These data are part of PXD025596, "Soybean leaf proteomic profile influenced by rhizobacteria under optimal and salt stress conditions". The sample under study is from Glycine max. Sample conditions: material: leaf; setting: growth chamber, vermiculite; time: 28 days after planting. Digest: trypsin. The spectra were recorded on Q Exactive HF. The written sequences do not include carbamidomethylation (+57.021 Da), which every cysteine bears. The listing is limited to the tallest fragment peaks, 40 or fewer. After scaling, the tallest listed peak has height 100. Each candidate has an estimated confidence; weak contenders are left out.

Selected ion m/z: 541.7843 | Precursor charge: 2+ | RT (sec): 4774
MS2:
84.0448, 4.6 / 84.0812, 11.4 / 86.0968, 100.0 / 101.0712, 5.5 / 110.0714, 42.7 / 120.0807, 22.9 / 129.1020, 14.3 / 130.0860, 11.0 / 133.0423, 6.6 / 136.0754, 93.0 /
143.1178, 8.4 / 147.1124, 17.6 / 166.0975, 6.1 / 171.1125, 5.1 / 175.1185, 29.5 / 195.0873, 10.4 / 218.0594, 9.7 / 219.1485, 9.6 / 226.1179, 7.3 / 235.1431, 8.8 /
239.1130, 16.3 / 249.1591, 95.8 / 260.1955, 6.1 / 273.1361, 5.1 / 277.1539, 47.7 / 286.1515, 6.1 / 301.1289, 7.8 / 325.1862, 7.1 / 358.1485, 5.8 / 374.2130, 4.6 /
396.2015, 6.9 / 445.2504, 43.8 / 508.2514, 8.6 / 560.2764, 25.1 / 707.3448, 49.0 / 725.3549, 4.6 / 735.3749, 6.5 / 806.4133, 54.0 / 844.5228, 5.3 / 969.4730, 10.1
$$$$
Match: LYVFDAAQR, 99%
Mods: none | Calculated mass: 1081.5556 Da | Bonds covered: 7 of 8 | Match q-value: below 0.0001 | Observed mass: 1081.554 Da | Order taken from the database: A7-Q8
Ion assignments:
- imm(L/I), 86.0968
- a2, 249.1591
- imm(Y), 136.0754
- y7, 806.4133
- y6, 707.3448
- b2, 277.1539
- y4, 445.2504
- y1, 175.1185
- y5, 560.2764
- imm(F), 120.0807
- y8, 969.4730
- y2-NH3, 286.1515
- imm(Q), 101.0712
- y3, 374.2130
- imm(Q-NH3), 84.0448